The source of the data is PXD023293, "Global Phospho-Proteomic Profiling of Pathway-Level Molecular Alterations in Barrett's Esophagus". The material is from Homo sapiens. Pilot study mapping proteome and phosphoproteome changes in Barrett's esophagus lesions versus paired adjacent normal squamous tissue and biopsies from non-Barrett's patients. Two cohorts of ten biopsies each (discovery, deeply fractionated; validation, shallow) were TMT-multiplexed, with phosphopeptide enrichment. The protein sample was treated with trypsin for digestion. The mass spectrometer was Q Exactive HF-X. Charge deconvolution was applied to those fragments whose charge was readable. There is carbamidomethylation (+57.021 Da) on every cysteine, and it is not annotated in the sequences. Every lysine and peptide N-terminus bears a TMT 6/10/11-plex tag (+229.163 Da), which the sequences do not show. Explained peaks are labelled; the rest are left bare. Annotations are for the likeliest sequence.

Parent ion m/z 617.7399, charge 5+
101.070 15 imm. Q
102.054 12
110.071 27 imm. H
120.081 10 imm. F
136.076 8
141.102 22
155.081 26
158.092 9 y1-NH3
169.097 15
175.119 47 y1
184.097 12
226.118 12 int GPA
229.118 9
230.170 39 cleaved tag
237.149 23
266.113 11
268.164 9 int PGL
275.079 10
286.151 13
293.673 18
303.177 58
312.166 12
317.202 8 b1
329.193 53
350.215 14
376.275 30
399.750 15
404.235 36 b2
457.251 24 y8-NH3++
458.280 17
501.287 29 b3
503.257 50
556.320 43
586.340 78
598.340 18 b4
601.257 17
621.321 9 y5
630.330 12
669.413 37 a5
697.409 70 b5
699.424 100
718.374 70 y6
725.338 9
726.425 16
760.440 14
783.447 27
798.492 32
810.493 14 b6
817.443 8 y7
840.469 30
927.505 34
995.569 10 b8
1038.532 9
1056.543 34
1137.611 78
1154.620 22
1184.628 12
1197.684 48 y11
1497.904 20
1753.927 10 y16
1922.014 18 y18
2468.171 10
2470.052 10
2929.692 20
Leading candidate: SSPPVLQGPAPAGFSQHPGLLVPHTHAR (confident, 99%)
Modified residues: only the fixed ones; Molecular formula: C137[13C]4H219N40[15N]O37; Bonds covered: 14 of 27; Protein match: Protein transport protein Sec16A (SEC16A, O15027); Measured neutral mass: 3083.663 Da; Order taken from the database: Q7-G8, P9-A10, P11-A12, G13-H17, P18-L21, H24-A27